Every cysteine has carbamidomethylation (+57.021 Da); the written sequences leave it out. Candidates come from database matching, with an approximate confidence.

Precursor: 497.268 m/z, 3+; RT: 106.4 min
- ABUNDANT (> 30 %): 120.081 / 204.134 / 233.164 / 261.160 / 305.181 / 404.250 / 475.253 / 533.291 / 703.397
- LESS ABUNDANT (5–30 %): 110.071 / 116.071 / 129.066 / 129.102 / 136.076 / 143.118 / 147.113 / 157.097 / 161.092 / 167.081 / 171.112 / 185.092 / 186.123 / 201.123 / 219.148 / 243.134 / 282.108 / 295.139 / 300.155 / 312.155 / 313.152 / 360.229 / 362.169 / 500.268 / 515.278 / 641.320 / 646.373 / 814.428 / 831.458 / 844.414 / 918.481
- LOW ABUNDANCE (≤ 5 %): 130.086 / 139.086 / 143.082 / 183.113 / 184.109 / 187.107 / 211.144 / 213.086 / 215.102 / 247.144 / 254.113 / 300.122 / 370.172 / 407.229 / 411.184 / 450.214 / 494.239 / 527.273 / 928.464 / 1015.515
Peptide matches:
1. LFVDPSQGLEVTGK: 99%
Mods: none
Formula: C67H108N16O22
Theoretical neutral mass: 1488.7824 Da
Matched intensity: 90%
Bonds covered: 12 of 13
Neutral mass: 1488.782 Da
Ion assignments:
F immonium 120.081
a2 233.164
y7 703.397
b2 261.160
y3 305.181
y5 533.291
b4 475.253
y4 404.250
y2 204.134
y1-H2O 129.102
y8-NH3 814.428
internal-GLE 300.155
internal-GL-CO 143.118
internal-VT 201.123
internal-PS-H2O 167.081
internal-FVD 362.169
internal-PS 185.092
y6 646.373
y9 918.481
y1 147.113
internal-PS-CO 157.097
y8 831.458
internal-VDP 312.155
y2-H2O 186.123
internal-PSQ-H2O 295.139
internal-GL 171.112
internal-PSQ 313.152
internal-FV-CO 219.148
b3 360.229
internal-LE 243.134
b8 844.414
y5-H2O 515.278
y1-NH3 130.086
y2-NH3 187.107
internal-PSQG 370.172
y8-H2O++ 407.229
internal-FV 247.144
internal-DP 213.086
internal-VD 215.102
internal-VT-H2O 183.113

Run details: Protease used: trypsin. Recorded on Q Exactive Plus.